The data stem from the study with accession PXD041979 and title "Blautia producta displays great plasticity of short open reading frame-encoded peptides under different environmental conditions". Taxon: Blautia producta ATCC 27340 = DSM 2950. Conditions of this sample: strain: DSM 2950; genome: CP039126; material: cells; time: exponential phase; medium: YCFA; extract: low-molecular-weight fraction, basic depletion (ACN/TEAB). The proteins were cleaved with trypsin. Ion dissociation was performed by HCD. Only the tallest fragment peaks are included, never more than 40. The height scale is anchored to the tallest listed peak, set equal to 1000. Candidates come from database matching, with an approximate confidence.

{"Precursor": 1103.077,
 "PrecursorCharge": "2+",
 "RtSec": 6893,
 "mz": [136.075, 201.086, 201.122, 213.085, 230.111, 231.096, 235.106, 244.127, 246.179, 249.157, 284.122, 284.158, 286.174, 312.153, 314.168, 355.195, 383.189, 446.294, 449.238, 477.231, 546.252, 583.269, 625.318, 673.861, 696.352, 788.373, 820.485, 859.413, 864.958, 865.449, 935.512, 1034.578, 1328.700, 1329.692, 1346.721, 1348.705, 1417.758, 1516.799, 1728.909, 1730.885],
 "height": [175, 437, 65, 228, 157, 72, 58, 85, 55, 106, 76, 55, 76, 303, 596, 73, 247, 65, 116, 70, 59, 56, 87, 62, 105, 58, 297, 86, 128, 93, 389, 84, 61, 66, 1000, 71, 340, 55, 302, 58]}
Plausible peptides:
- AELYPDVAPNTVN[Deamidated]NFISLVK [98%]
PTMs: deamidation on N13; Calculated monoisotopic mass: 2204.1365 Da; Share of listed intensity explained: 81%; Bonds covered: 10 of 19; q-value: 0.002; Protein: Peptidyl-prolyl cis-trans isomerase (GXM18_24480, A0ABX6JHR6); Location: 18-37; Precursor neutral mass: 2204.139 Da; Order not fixed by the main ion series: A1-E2, P5-V7, P9-T11, N14-I16, S17-L18, V19-K20
Ions assigned: 1346.721 = y12; 314.168 = b3; 201.086 = b2; 935.512 = y8; 1417.758 = y13; 312.153 = PDV internal; 1728.909 = y16; 820.485 = y7; 383.189 = PDVA internal; 213.085 = PD internal; 136.075 = imm(Y); 864.958 = y16²⁺; 449.238 = a4; 859.413 = b8; 1034.578 = y9; 286.174 = a3; 477.231 = b4; 1329.692 = y12-NH3; 201.122 = TV internal; 446.294 = y4; 673.861 = y12²⁺; 1328.700 = y12-H2O; 788.373 = b7; 246.179 = y2